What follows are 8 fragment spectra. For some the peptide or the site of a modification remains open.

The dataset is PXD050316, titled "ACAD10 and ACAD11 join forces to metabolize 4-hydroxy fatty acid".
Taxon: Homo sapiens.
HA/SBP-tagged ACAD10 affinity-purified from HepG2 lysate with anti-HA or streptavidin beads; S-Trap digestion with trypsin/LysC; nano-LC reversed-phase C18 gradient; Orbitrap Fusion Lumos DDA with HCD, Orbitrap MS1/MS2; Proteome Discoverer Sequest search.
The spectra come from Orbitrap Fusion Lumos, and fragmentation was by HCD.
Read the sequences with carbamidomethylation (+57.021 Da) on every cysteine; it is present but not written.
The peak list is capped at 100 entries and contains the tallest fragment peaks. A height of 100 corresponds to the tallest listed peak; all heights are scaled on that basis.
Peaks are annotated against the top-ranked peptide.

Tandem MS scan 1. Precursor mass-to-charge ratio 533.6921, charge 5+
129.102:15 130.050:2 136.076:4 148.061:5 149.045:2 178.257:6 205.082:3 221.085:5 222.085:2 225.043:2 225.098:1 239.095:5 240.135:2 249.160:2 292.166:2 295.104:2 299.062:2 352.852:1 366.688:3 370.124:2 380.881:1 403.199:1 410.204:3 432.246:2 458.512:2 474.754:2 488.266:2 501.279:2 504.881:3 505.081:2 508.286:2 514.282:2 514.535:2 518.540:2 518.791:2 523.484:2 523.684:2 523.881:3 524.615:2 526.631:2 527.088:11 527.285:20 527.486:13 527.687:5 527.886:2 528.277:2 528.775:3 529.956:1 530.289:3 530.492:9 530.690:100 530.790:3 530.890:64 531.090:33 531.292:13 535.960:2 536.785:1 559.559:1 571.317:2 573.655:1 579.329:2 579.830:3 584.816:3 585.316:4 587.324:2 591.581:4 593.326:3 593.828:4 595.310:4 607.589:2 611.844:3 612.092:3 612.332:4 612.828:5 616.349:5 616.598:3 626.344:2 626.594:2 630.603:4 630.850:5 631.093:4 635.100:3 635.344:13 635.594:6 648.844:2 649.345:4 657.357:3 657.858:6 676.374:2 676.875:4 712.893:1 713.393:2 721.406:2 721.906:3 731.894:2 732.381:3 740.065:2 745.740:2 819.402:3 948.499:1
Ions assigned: 130.050 y1-H2O, 136.076 imm(Y), 148.061 y1, 205.082 y2, 366.688 y6++, 410.204 y7++, 432.246 y4, 528.277 b10-NH3++, 528.775 b10-NH3++ M+1, 530.289 p-NH3^5, 530.790 y9++, 536.785 b10++, 584.816 b11-NH3++, 585.316 b11-NH3++ M+1, 593.326 b11++, 595.310 y5, 612.332 y10++, 612.828 y10++ M+1, 648.844 b12-NH3++, 657.357 b12++, 676.374 y11++, 712.893 b13-NH3++, 721.406 b13++, 731.894 y12-NH3++, 819.402 y7
Assignment: KNRAGSSRQSIQKYIKSHYKVGE
Posterior probability: 0.90
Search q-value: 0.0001
Residues the ladder does not order: K1-S10, I15-K16, K20-V21

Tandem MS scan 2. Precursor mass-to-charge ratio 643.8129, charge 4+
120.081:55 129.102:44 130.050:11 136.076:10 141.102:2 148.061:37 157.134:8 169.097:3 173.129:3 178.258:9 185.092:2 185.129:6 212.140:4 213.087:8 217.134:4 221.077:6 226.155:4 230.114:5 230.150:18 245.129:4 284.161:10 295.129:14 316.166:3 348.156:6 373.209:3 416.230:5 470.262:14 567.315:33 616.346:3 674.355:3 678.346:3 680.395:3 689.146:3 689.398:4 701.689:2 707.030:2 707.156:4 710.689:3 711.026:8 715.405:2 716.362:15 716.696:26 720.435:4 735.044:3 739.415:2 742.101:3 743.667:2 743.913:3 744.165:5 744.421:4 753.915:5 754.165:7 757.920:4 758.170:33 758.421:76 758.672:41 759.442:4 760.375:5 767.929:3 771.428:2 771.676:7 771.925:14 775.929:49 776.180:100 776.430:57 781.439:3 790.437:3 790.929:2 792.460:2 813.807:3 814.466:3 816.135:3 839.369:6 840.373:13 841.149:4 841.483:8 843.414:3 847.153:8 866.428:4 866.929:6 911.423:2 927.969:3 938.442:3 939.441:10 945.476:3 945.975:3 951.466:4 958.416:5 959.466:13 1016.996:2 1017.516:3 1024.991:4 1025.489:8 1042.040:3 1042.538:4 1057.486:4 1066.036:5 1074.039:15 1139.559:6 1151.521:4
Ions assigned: 120.081 imm(F), 130.050 y1-H2O, 148.061 y1, 212.140 b2-H2O, 230.150 b2, 295.129 y2, 416.230 b3, 616.346 b5, 678.346 b17+++, 716.362 b18+++, 716.696 b18+++ M+1, 1074.039 b18++, 1139.559 b19++
Assignment: TKWSLLQQQKTARSNM(ox)DNMFE
Posterior probability: 0.70
Close rivals: TKWSLLQQQKTARSNMDNM(ox)FE - 0.20

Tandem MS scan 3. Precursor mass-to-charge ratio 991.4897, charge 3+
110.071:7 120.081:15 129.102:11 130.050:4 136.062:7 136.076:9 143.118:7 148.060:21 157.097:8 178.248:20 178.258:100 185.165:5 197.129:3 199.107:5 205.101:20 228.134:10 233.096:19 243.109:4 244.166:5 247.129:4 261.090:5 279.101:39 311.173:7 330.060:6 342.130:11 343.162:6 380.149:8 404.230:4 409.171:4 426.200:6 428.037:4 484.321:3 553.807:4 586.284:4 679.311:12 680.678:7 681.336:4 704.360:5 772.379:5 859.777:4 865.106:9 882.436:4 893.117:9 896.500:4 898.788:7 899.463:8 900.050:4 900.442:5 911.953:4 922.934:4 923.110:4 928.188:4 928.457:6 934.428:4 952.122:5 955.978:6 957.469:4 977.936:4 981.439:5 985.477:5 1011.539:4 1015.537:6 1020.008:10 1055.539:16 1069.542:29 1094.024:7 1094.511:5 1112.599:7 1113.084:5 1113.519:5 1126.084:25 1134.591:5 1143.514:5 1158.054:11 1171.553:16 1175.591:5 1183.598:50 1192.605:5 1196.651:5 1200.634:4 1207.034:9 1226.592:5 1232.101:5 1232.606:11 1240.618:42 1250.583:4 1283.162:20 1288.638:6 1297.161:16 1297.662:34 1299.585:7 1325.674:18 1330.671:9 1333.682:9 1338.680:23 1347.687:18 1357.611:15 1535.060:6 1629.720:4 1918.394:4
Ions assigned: 130.050 y1-H2O, 148.060 y1, 233.096 a2, 261.090 b2, 279.101 y2, 343.162 int DIN, 380.149 y3, 586.284 b10++, 679.311 b12++, 772.379 b6, 900.442 b7, 955.978 b17++, 1020.008 b18++, 1069.542 b19++, 1126.084 b20++, 1171.553 b10, 1183.598 b21++, 1232.101 b22-NH3++, 1232.606 b22-NH3++ M+1, 1240.618 b22++, 1288.638 b23-NH3++, 1297.161 b23++, 1297.662 b23++ M+1, 1338.680 b24-H2O++, 1347.687 b24++, 1357.611 b12
Assignment: MEQNLRQGVDADINGLRQVLDNLTME
Posterior probability: 0.99
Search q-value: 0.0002
Residues the ladder does not order: M1-E2, Q3-R6, G8-D10, A11-D12, I13-R17

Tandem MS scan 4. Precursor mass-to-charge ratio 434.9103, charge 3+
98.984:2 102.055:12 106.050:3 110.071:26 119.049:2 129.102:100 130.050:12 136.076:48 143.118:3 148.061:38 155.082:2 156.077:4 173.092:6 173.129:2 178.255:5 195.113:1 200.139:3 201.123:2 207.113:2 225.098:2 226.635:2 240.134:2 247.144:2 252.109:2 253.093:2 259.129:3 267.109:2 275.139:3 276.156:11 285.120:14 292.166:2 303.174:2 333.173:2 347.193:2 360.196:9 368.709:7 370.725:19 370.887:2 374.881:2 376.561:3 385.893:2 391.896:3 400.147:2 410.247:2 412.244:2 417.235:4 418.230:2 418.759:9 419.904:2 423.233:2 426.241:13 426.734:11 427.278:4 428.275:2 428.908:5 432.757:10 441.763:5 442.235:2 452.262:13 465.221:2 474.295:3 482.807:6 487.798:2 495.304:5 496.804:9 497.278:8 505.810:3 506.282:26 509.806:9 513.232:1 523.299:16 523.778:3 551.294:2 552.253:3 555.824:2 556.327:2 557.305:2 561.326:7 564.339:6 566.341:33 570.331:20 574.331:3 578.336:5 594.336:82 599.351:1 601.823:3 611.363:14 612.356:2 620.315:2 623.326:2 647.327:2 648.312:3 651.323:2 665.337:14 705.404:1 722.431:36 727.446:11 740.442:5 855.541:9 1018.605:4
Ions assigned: 102.055 imm(E), 110.071 imm(H), 130.050 y1-H2O, 136.076 imm(Y), 148.061 y1, 267.109 y2-H2O, 275.139 b2-NH3, 285.120 y2, 292.166 b2, 400.147 y3, 428.908 p-H2O+++, 442.235 y7++, 497.278 y8-H2O++, 506.282 y8++, 509.806 b8++, 513.232 y4, 561.326 y9-H2O++, 570.331 y9++, 578.336 b9++, 1018.605 b8
Assignment: YKKRLTLDHE
Posterior probability: 0.99
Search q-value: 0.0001
Residues the ladder does not order: R4-T6

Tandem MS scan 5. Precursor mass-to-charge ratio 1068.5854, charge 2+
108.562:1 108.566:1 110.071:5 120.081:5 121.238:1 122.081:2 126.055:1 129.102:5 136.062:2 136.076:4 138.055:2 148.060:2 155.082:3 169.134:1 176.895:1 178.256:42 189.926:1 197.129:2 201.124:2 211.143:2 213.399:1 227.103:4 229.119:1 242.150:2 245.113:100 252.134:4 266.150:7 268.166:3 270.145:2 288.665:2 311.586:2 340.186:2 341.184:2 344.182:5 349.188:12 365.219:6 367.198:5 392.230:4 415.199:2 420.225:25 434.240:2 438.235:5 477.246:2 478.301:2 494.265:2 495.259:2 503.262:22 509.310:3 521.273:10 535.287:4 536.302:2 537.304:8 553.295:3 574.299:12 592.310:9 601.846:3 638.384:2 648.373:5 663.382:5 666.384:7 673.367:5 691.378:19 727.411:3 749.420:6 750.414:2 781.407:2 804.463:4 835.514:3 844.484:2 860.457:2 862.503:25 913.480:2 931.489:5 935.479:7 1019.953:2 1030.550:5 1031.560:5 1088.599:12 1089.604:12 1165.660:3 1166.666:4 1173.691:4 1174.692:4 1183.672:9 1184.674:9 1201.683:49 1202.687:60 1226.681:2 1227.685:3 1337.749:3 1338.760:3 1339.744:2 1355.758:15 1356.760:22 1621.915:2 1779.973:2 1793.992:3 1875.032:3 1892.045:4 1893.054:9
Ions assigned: 148.060 y1, 211.143 b2, 227.103 y2-H2O, 245.113 y2, 252.134 int PGP, 266.150 int PPA, 268.166 b3, 270.145 int PAT, 340.186 int PEL, 341.184 int PATA, 344.182 y3, 349.188 int PGPP, 365.219 b4, 367.198 int PPAT, 420.225 int PGPPA, 438.235 int PPATA, 478.301 b5, 521.273 int PGPPAT, 537.304 int PPATAV, 553.295 int PGPLST, 638.384 a7, 648.373 b7-H2O, 666.384 b7, 781.407 y8, 844.484 b9-H2O, 862.503 b9, 935.479 y10, 1030.550 y11-H2O, 1031.560 y11-H2O M+1, 1088.599 b11, 1089.604 b11 M+1, 1173.691 a12, 1174.692 a12 M+1, 1183.672 b12-H2O, 1184.674 b12-H2O M+1, 1201.683 b12, 1202.687 b12 M+1, 1337.749 b14-H2O, 1338.760 b14-H2O M+1, 1355.758 b14, 1356.760 b14 M+1, 1892.045 b20
Assignment: LPGPLSTPVPELPGPPATAVPE
Posterior probability: 0.99
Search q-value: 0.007
Residues the ladder does not order: L1-P2, S6-T7, P8-V9, P10-E11, P13-G14, P15-A19

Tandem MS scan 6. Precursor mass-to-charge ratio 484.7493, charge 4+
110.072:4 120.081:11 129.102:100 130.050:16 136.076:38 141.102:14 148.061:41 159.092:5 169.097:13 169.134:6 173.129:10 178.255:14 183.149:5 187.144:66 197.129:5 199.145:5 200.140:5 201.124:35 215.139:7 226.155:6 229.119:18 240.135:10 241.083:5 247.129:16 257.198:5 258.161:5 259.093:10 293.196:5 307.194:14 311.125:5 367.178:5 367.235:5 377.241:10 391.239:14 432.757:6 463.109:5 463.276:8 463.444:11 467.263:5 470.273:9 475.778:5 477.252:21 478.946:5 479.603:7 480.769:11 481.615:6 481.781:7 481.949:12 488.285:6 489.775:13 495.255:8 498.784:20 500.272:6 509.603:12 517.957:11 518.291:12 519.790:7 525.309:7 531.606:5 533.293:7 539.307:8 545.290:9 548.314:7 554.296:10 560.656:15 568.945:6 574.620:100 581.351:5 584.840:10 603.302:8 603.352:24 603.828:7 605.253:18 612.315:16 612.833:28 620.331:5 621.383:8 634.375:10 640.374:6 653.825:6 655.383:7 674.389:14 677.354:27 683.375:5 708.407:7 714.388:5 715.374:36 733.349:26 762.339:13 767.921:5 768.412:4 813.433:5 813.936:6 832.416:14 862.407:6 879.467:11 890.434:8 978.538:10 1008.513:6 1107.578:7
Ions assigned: 130.050 y1-H2O, 148.061 y1, 187.144 a2, 197.129 b2-H2O, 215.139 b2, 367.178 y6++, 574.620 y15+++, 603.302 y11++, 605.253 y5, 612.315 y16+++, 653.825 y12++, 733.349 y6, 832.416 y7
Assignment: TICRVTGGMKVKADRDE
Posterior probability: 0.99
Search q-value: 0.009
Residues the ladder does not order: C3-V5, G7-K10, A13-D16

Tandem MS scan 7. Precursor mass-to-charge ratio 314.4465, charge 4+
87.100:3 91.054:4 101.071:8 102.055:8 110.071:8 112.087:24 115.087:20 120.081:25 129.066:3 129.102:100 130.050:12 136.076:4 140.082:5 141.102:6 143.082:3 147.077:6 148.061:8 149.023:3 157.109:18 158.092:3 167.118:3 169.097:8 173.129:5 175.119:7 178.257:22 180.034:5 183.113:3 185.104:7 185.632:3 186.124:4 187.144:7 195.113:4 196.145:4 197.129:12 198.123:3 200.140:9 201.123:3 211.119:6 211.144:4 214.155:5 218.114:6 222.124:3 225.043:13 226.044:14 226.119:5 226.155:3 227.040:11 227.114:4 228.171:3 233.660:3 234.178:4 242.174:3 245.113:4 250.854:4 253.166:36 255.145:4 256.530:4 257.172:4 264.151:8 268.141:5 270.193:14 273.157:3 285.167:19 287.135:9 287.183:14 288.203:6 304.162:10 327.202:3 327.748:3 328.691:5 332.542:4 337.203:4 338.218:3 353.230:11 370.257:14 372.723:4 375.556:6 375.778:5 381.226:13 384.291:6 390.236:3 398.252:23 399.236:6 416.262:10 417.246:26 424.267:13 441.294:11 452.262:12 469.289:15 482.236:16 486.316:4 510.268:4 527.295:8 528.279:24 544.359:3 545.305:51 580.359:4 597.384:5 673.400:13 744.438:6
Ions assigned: 101.071 imm(Q), 102.055 imm(E), 112.087 imm(R-NH3), 130.050 y1-H2O, 148.061 y1, 253.166 b2-NH3, 264.151 y4-H2O++, 270.193 b2, 273.157 y4++, 287.135 y2-NH3, 304.162 y2, 328.691 y5-NH3++, 337.203 y5++, 370.257 a3, 372.723 y6++, 398.252 b3, 399.236 y3-H2O, 417.246 y3, 469.289 int RQLA, 527.295 y4-H2O, 528.279 y4-NH3, 545.305 y4, 673.400 y5, 744.438 y6
Assignment: IRQLAKQIRE
Posterior probability: 0.99
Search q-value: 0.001
Residues the ladder does not order: I1-R2

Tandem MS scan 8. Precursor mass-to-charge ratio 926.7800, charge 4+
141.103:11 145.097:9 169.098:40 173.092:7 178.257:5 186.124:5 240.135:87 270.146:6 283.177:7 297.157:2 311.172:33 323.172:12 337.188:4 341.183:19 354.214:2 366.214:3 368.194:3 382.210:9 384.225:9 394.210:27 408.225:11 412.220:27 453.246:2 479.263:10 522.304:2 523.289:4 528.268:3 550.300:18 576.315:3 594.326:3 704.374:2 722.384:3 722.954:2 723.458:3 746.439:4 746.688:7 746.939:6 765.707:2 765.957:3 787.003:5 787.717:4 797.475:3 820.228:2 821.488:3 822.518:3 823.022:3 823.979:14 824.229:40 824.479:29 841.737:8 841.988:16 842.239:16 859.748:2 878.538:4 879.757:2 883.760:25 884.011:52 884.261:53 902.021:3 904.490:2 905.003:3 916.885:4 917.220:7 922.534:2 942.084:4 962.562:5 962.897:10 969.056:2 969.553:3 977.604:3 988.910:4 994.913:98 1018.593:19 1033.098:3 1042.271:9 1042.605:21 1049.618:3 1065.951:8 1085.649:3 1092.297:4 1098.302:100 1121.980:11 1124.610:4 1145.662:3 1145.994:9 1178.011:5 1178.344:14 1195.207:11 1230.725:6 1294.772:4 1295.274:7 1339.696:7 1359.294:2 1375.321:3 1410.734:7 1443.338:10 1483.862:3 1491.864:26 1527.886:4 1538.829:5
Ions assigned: 141.103 int AP-CO, 145.097 a2, 169.098 int AP, 173.092 b2, 240.135 int APA, 270.146 b3, 311.172 int APAA, 323.172 b4-H2O, 337.188 int PAAP, 341.183 b4, 384.225 a5, 394.210 b5-H2O, 408.225 int PAAPA, 412.220 b5, 479.263 int PAAPAA, 523.289 int PPAEK, 528.268 y5, 594.326 int PPAEKA, 704.374 b9-H2O, 722.384 b9, 883.760 y37++++, 884.011 y37++++ M+1, 884.261 y37++++ M+2, 905.003 y19++, 962.562 y29+++, 962.897 y29+++ M+1, 969.056 y20++, 969.553 y20++ M+1, 994.913 y30+++, 1018.593 y31+++, 1033.098 y21++, 1042.271 y32+++, 1042.605 y32+++ M+1, 1065.951 y33+++, 1098.302 y34+++, 1121.980 y35+++, 1124.610 y11, 1145.662 y36+++, 1145.994 y36+++ M+1, 1178.011 y37+++, 1178.344 y37+++ M+1, 1195.207 y24++, 1230.725 y25++, 1294.772 y26++, 1295.274 y26++ M+1, 1339.696 y14, 1359.294 y27++, 1410.734 y15, 1443.338 y29++, 1491.864 y30++, 1538.829 y16
Assignment: TAPAAPAAAPPAEKAPVKKKAAKKAGGTPRKASGPPVSE
Posterior probability: 0.99
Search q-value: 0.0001
Residues the ladder does not order: T1-A2, P11-A12, P16-K18, A21-K23, G26-T28, P29-G34, P35-E39